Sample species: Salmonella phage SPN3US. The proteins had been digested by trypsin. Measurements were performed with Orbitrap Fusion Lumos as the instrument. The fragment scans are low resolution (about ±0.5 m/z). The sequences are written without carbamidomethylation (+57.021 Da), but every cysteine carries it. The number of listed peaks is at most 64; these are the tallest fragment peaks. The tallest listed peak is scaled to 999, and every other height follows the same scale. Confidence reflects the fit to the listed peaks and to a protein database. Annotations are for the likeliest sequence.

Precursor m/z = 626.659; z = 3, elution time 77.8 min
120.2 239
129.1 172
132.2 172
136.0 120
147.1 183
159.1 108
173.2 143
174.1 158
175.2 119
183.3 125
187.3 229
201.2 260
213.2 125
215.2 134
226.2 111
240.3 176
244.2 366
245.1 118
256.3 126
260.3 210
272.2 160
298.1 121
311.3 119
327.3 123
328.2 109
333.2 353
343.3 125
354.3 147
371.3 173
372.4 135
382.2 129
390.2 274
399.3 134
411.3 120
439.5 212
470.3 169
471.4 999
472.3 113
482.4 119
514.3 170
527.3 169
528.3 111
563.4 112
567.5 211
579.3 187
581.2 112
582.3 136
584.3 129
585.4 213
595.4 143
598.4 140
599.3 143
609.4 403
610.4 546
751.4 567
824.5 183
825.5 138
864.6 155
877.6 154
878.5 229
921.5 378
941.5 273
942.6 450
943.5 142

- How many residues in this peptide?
  Its length is 20 residues.

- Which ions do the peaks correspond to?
  129.1: y1-H2O, 147.1: y1, 159.1: imm W, 173.2: a2, 201.2: b2, 226.2: y2-H2O, 244.2: y2, 272.2: b3, 343.3: b4, 471.4: y8++, 527.3: y4, 582.3: b7, 824.5: b11, 941.5: y8

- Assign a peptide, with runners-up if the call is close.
  AEAAPAAAGGGIPGM(ox)LPWPK
Estimated probability: 0.99
Other possibilities: none close

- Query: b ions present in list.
  b2, b3, b4, b7 and b11.

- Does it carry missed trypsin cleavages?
  No, none.